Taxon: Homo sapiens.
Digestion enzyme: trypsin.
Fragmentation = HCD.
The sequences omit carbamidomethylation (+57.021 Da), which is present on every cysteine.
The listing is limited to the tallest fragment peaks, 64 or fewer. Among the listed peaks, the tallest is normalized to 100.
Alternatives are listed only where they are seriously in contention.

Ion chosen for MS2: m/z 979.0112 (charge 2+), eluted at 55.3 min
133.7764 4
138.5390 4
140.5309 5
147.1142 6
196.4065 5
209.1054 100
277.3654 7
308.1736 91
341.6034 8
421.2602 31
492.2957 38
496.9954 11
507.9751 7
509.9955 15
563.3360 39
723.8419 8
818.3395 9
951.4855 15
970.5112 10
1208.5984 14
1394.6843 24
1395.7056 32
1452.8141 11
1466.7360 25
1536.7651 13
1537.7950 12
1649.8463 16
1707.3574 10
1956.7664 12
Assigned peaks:
147.1142: y1
951.4855: y8
1208.5984: y10
1394.6843: y12
1536.7651: y14
1649.8463: y15
209.1054: b2
308.1736: b3
421.2602: b4
492.2957: b5
563.3360: b6
970.5112: precursor-NH3²⁺
Putative peptide: AHVLAASVEQATENFLEK, medium; AHVLAASVEQATQ[Deamidated]NFLEK, very low